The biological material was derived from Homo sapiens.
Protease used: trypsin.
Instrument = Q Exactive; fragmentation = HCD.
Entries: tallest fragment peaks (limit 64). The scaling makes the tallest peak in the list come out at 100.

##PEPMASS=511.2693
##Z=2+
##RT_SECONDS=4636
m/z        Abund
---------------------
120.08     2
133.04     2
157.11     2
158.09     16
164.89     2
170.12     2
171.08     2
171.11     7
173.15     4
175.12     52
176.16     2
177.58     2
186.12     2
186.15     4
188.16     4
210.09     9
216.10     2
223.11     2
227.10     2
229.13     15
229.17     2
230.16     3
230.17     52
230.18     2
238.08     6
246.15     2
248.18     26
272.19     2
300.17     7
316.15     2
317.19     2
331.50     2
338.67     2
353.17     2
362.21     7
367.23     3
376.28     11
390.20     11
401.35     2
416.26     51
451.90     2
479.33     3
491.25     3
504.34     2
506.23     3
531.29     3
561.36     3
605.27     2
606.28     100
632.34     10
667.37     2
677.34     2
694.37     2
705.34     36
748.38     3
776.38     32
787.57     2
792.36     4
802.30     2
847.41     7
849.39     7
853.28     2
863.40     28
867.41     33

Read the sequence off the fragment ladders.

Precursor at m/z 511.2693 and 2+, hence neutral mass 1020.524 Da.

y-ion ladder, read starting at the C-terminus, from H2O plus a proton (19.018):
y1 175.12: +156.10 = R
y2 246.15: +71.03 = A
y3 317.19: +71.04 = A
y4 416.26: +99.07 = V
y5 531.29: +115.03 = D
y6 632.34: +101.05 = T
Step from the final y ion to the whole peptide (MH+): 389.19 = C(+57.02) with the terminal +229.16

b ladder from the N-terminus, baseline proton = 1.007:
b1 390.20: +389.19 = C(+57.02) with the terminal +229.16
b2 491.25: +101.05 = T
b3 606.28: +115.03 = D
b4 705.34: +99.06 = V
b5 776.38: +71.04 = A
b6 847.41: +71.03 = A
Beyond the last b ion, up to the whole peptide (MH+, less water): 156.11 = R

The peptide (tmt)-C(cam)TDVAAR is the match, with a theoretical mass of 1020.523 Da.

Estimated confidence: 0.99
Marked peaks:
ion	m/z
imm(C(cam))	133.04
y1-H2O	157.11
y1-NH3	158.09
int VA	171.11
y1	175.12
y2-NH3	229.13
tag ion	230.17
y2	246.15
y3-NH3	300.17
int TDV	316.15
y3	317.19
a1	362.21
b1	390.20
y4	416.26
b2	491.25
y5	531.29
b3	606.28
y6	632.34
b4	705.34
a5	748.38
b5	776.38
b6	847.41